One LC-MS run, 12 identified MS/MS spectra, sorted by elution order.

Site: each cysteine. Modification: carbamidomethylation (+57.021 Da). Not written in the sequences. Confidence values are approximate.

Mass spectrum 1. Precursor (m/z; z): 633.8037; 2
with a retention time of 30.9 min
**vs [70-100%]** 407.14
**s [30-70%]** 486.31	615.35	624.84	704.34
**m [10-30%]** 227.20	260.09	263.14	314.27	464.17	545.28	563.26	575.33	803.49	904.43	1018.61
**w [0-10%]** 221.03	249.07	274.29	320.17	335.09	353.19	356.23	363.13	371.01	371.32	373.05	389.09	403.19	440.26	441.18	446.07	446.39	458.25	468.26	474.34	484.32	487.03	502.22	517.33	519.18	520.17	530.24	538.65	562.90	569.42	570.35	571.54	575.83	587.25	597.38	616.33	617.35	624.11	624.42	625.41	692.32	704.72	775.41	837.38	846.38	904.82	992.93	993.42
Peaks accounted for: 274.29 y2, 403.19 y3, 474.34 y4, 575.33 y5, 704.34 y6, 803.49 y7, 904.43 y8, 1018.61 y9, 249.07 b2, 363.13 b3, 464.17 b4, 563.26 b5, 692.32 b6, 993.42 b9, 545.28 b5-H2O, 775.41 b7-H2O, 846.38 b8-H2O, 221.03 a2, 335.09 a3, 624.84 parent-H2O²⁺
Candidates:
* [-17.0265]-QHNTVETAEVR 0.99
Intensity explained: 41%
Bonds covered: 8 of 10
Protein's organism: Prymnesium parvum

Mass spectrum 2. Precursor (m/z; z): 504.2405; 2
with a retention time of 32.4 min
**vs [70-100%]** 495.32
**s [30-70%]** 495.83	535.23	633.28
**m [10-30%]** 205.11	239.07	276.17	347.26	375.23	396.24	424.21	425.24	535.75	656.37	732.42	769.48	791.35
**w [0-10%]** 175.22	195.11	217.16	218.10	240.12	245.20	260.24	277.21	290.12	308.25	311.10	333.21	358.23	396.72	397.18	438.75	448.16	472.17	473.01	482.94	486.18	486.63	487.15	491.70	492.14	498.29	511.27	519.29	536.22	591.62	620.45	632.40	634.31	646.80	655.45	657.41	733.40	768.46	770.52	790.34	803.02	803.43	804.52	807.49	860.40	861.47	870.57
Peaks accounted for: 218.10 y2, 333.21 y3, 448.16 y4, 519.29 y5, 633.28 y6, 732.42 y7, 803.43 y8, 860.40 y9, 205.11 b2, 276.17 b3, 375.23 b4, 790.34 b8, 472.17 b5-NH3, 347.26 a4, 495.32 parent-H2O²⁺, 634.31 y6+i, 733.40 y7+i, 804.52 y8+i
Candidates:
* FGAVNADDAK 0.99
Intensity explained: 43%
Bonds covered: 8 of 9
Protein's organism: Prymnesium parvum

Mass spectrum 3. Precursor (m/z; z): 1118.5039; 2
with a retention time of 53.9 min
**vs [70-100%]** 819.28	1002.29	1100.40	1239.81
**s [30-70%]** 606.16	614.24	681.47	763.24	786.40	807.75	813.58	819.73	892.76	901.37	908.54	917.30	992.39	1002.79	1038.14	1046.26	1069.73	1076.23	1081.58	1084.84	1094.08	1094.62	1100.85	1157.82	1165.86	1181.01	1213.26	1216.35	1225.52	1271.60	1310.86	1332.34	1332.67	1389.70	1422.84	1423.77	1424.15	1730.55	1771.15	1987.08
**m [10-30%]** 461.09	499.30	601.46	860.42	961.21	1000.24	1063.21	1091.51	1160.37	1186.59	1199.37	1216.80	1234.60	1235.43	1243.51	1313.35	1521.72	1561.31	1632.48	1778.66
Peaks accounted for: 606.16 y6, 908.54 y9, 1234.60 y13, 1521.72 y16, 1778.66 y19, 786.40 b9, 901.37 b10, 1002.29 b11, 1186.59 b13, 1235.43 y13+i
Candidates:
* IASSVAEGADTPSAASSQGGEMGR 0.90
Intensity explained: 15%
Bonds covered: 8 of 23
Protein's organism: Prymnesium parvum

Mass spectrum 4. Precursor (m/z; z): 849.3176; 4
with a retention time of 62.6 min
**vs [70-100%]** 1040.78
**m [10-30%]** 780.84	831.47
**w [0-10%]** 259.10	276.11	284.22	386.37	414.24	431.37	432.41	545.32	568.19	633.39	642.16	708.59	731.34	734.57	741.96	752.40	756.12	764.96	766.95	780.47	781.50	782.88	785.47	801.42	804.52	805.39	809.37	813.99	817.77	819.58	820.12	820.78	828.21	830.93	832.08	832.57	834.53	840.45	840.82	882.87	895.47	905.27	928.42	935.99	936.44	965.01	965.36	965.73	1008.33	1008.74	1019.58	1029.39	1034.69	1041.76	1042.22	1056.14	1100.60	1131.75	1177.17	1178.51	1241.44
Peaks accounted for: 830.93 y20³⁺, 731.34 b6-H2O, 1040.78 y26³⁺ or b26³⁺
Candidates:
* DCPESCGVCTTGCM[+15.9949]DHDENCKGWAFQEK 0.90
Intensity explained: 36%
Bonds covered: 1 of 27
Protein's organism: Prymnesium parvum

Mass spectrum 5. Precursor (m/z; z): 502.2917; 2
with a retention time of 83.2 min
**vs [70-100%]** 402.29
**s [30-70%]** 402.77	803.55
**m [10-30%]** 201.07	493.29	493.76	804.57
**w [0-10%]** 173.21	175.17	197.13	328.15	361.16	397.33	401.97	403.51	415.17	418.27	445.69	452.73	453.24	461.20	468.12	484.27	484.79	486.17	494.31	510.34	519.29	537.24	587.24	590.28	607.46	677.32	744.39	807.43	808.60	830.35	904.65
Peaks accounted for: 452.73 y8²⁺, 493.29 parent-H2O²⁺
Candidates:
* VPAFEVTKL 0.90
Intensity explained: 6%
Bonds covered: 1 of 8
Protein's organism: Prymnesium parvum

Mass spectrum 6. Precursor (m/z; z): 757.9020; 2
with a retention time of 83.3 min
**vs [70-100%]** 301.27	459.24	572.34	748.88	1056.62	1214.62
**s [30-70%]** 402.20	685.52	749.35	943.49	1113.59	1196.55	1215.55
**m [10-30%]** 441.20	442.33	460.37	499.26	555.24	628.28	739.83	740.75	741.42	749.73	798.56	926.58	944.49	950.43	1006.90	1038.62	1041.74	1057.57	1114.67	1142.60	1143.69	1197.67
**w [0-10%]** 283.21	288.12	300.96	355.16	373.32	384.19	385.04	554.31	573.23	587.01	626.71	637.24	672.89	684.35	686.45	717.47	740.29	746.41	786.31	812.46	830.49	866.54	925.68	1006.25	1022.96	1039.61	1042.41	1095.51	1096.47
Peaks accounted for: 301.27 y3, 402.20 y4, 459.24 y5, 572.34 y6, 685.52 y7, 798.56 y8, 926.58 y9, 1041.74 y10, 1142.60 y11, 373.32 b4, 717.47 b7, 830.49 b8, 943.49 b9, 1056.62 b10, 1113.59 b11, 1214.62 b12, 283.21 y3-H2O, 384.19 y4-H2O, 441.20 y5-H2O, 554.31 y6-H2O, 555.24 y6-NH3, 355.16 b4-H2O, 812.46 b8-H2O, 1038.62 b10-H2O, 1095.51 b11-H2O, 1196.55 b12-H2O, 748.88 parent-H2O²⁺, 442.33 y5-H2O+i, 460.37 y5+i, 573.23 y6+i, 686.45 y7+i, 944.49 b9+i, 1057.57 b10+i, 1114.67 b11+i, 1143.69 y11+i, 1197.67 b12-H2O+i, 1215.55 b12+i
Candidates:
* GDSITDQIIIGTPGK 0.99
Intensity explained: 78%
Bonds covered: 9 of 14
Protein's organism: Prymnesium parvum

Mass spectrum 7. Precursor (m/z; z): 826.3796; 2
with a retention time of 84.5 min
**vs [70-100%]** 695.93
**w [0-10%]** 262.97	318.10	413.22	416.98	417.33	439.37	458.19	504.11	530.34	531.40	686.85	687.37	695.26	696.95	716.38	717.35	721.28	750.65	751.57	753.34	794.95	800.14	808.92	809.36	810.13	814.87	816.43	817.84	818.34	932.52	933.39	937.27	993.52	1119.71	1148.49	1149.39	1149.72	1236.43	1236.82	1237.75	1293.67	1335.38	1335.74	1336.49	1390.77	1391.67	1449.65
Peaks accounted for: 318.10 y3, 716.38 y6, 695.26 y13²⁺, 416.98 b4, 818.34 parent-NH3²⁺
Candidates:
* FDPGSTDSEWIVNGK 0.90
Intensity explained: 11%
Bonds covered: 4 of 14
Protein's organism: Prymnesium parvum

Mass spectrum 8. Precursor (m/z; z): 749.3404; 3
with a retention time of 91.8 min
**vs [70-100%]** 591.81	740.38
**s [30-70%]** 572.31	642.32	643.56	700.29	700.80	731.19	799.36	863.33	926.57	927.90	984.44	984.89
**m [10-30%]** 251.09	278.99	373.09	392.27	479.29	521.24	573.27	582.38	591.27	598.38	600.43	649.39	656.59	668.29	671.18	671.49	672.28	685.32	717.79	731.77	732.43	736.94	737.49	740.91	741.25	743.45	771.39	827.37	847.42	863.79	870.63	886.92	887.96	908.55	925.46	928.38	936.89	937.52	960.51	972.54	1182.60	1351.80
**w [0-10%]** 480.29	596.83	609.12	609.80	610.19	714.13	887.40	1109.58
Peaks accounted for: 827.37 y7, 643.56 y11²⁺, 700.29 y12²⁺, 799.36 y14²⁺, 863.33 y15²⁺, 927.90 y16²⁺, 984.44 y17²⁺, 278.99 b2, 392.27 b3, 521.24 b4, 649.39 b5, 847.42 b7, 960.51 b8, 251.09 a2, 743.45 parent-H2O³⁺
Candidates:
* DYIEQVVLNESEDGDHVER 0.90
Intensity explained: 29%
Bonds covered: 7 of 18
Protein's organism: Prymnesium parvum

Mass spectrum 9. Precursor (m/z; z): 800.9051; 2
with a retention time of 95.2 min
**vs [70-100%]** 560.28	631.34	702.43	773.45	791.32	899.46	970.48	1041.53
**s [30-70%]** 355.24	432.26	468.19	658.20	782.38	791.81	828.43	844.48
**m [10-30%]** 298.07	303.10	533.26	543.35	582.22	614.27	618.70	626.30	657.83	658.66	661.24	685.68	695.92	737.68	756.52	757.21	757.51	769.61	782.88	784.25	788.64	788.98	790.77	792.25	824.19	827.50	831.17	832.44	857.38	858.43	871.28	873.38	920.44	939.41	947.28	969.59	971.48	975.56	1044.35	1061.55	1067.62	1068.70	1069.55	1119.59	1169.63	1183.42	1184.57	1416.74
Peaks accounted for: 303.10 y2, 432.26 y3, 560.28 y4, 631.34 y5, 702.43 y6, 773.45 y7, 844.48 y8, 975.56 y9, 1416.74 y14, 626.30 b7, 757.51 b8, 828.43 b9, 899.46 b10, 970.48 b11, 1041.53 b12, 1169.63 b13, 543.35 y4-NH3, 614.27 y5-NH3, 791.81 parent-H2O²⁺, 971.48 b11+i
Candidates:
* AIADLAAMAAAAQEQR 0.99
Intensity explained: 52%
Bonds covered: 9 of 15
Protein's organism: Prymnesium parvum

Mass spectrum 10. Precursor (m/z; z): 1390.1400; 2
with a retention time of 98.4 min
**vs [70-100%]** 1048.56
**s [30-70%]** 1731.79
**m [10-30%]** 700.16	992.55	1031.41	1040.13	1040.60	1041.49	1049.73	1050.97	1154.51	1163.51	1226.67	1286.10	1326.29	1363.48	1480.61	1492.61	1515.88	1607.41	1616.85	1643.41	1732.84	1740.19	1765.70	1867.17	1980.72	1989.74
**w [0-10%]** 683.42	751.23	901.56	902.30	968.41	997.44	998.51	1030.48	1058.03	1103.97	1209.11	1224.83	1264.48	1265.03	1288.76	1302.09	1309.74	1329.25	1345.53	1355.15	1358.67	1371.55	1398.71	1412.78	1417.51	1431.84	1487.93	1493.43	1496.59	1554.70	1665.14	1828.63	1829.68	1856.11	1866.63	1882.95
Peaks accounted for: 751.23 y6, 1048.56 y9, 1163.51 y10, 1264.48 y11, 1363.48 y12, 1492.61 y13, 1765.70 y16, 1866.63 y17, 1980.72 y18, 1515.88 b16, 1616.85 b17, 1731.79 b18, 1828.63 b19, 1030.48 y9-H2O, 1031.41 y9-NH3, 1345.53 y12-H2O, 997.44 b11-NH3, 1154.51 b13-H2O, 1398.71 b15-H2O, 1882.95 b20-NH3, 1049.73 y9+i, 1493.43 y13+i, 1732.84 b18+i, 1829.68 b19+i
Candidates:
* LGANTAALSNTSADEVTDPAEDLDNFK 0.90
Intensity explained: 50%
Bonds covered: 10 of 26
Protein's organism: Prymnesium parvum

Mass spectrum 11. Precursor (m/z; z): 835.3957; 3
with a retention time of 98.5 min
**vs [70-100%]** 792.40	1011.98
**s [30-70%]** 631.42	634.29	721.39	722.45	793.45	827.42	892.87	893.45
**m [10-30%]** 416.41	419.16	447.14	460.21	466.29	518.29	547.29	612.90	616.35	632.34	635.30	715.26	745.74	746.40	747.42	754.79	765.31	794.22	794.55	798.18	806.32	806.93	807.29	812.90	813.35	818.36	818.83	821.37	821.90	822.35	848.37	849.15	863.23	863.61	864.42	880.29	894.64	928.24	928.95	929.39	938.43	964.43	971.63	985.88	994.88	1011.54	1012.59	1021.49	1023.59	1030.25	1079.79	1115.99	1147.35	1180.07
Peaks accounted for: 460.21 y4, 547.29 y5, 634.29 y6, 721.39 y7, 792.40 y8, 964.43 y10, 806.32 y15²⁺, 518.29 b5, 631.42 b6, 746.40 b7, 893.45 b8, 821.37 b14²⁺, 892.87 b16²⁺, 616.35 y6-H2O, 632.34 b6+i, 635.30 y6+i, 722.45 y7+i, 793.45 y8+i, 894.64 b8+i
Candidates:
* LAYVALDFDQEM[+15.9949]QTAASSSALEK 0.99
Intensity explained: 43%
Bonds covered: 11 of 22

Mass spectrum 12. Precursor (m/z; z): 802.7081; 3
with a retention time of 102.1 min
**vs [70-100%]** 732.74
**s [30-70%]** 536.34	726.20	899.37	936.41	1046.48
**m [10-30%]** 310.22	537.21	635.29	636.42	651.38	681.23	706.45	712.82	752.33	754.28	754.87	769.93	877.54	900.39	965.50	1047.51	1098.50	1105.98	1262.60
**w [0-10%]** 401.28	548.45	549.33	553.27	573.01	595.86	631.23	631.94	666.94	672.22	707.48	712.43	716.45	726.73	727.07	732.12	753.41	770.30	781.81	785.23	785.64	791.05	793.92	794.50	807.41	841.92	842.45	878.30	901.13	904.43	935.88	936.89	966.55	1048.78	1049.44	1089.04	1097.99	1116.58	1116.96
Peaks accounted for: 310.22 y2, 536.34 y4, 651.38 y5, 752.33 y6, 899.37 y7, 1046.48 y8, 1105.98 y18²⁺, 769.93 y19³⁺, 595.86 b10²⁺, 681.23 b12²⁺, 754.28 b13²⁺, 936.41 b16²⁺, 537.21 y4+i, 753.41 y6+i, 900.39 y7+i, 1047.51 y8+i
Candidates:
* VPFLDKDM[+15.9949]LDAVM[+15.9949]FTDPEYK 0.90
Intensity explained: 36%
Bonds covered: 9 of 19
Protein's organism: Prymnesium parvum

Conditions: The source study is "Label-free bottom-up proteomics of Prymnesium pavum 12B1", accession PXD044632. Species sampled: Prymnesium parvum. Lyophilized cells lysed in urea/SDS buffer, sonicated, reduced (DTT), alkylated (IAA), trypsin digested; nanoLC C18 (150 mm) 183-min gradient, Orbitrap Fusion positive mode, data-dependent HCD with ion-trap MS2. Recorded for this sample: strain: 12B1; material: lyophilized cell pellet; extract: tryptic peptides (urea/SDS lysate). Peptides were generated by digestion with trypsin. The spectra come from Orbitrap Fusion, and fragmentation was by CID. Fragment m/z values are accurate only to about 0.5.